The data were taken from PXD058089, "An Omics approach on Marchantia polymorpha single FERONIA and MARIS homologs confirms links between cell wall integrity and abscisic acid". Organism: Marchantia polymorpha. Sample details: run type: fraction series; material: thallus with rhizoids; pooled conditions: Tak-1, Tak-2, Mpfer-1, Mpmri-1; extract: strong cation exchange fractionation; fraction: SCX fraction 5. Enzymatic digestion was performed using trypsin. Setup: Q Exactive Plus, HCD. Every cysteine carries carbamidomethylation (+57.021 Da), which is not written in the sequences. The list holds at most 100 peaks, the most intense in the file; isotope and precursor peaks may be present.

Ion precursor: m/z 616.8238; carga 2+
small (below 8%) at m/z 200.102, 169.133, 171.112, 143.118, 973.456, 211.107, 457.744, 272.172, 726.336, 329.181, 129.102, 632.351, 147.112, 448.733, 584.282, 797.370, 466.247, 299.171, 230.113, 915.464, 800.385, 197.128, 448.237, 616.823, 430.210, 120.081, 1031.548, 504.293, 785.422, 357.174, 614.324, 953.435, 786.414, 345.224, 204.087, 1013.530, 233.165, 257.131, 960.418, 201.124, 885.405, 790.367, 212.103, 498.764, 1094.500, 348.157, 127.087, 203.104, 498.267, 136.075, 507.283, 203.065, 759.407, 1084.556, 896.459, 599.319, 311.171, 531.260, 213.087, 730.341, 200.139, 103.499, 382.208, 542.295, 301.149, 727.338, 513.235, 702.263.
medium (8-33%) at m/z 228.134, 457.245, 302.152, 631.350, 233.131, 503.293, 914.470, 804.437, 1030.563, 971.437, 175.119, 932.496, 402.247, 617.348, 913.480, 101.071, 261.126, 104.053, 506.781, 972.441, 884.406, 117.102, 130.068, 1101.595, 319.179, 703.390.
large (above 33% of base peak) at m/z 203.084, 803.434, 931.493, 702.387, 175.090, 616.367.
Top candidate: MAVQTAQTGGLR (confidence 99%)
Mass error: -1.0 ppm | Backbone bonds with an ion: 10 of 11 | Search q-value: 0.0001 | Neutral mass: 1231.633 Da
Explained peaks:
101.071: imm(Q)
104.053: imm(M)
143.118: int(AV-CO)
171.112: int(AV)
175.090: a2
175.119: y1
200.102: int(AQ)
200.139: int(VQ-CO)
203.084: b2
204.087: b2 M+1
212.103: int(QT-H2O)
228.134: int(VQ)
230.113: int(QT)
299.171: int(AVQ)
301.149: int(QTA)
302.152: b3
311.171: int(VQT-H2O)
329.181: int(VQT)
345.224: y3
402.247: y4
430.210: b4
457.245: y9-H2O^2
457.744: y9-H2O^2 M+1
466.247: y9^2
503.293: y5
504.293: y5 M+1
506.781: y10-H2O^2
507.283: y10-H2O^2 M+1
531.260: b5
542.295: y11-H2O^2
584.282: b6-H2O
614.324: y6-NH3
616.823: precursor^2
631.350: y6
632.351: y6 M+1
702.387: y7
703.390: y7 M+1
785.422: y8-H2O
786.414: y8-NH3
803.434: y8
804.437: y8 M+1
913.480: y9-H2O
914.470: y9-NH3
931.493: y9
932.496: y9 M+1
1013.530: y10-NH3
1030.563: y10
1101.595: y11